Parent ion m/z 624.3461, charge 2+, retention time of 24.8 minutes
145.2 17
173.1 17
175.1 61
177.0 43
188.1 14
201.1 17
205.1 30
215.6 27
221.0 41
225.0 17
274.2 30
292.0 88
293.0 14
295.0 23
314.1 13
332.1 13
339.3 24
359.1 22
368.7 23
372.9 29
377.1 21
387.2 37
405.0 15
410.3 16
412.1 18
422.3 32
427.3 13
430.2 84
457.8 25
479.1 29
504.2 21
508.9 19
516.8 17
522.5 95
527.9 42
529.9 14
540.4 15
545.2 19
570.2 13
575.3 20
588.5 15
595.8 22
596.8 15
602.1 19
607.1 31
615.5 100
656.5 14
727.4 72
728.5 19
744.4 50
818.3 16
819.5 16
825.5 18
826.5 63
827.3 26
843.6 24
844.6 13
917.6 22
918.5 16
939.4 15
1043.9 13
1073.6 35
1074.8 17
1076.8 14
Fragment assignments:
175.1,y1
177.0,a2
205.1,b2
274.2,b3-H2O
292.0,b3
372.9,y6 2+
377.1,a4
387.2,b4-H2O
422.3,y7 2+
430.2,y3
479.1,y8 2+
504.2,b5
522.5,y9 2+
545.2,y4
575.3,b6
595.8,y10 2+
615.5,precursor-H2O 2+
727.4,y6-NH3
728.5,y6-NH3 isotope
744.4,y6
818.3,b8
825.5,y7-H2O
826.5,y7-NH3
843.6,y7
844.6,y7 isotope
917.6,b9
918.5,b9 isotope
1073.6,b10
1074.8,b10 isotope
Rank 1: GFSIVAQDVRR
Conf.: firm
Alternatives: -
Elemental formula: C54H90N18O16 | Calculated mass: 1246.6782 Da | Explained intensity: 63% | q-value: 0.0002 | From protein: Methyl-accepting chemotaxis sensory transducer (Ccel_2886, B8I880) | Location: 348-358 | Species: Ruminiclostridium cellulolyticum | Observed mass: 1246.678 Da

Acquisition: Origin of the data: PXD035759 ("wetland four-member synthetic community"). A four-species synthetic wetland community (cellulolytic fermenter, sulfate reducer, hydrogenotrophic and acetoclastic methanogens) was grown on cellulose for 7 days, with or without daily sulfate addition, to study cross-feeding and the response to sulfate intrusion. The sample: organism: Ruminiclostridium cellulolyticum + Desulfovibrio vulgaris + Methanospirillum hungatei + Methanosaeta concilii; strain: H10 + Hildenborough + JF-1 + GP6; material: cells (quad-culture cell pellet); medium: modified VM medium with 10 g/L cellulose. Protease for the digest: trypsin. Fragment spectra were generated by HCD and measured on LTQ Orbitrap Elite. The fragment scans are low resolution (about ±0.5 m/z).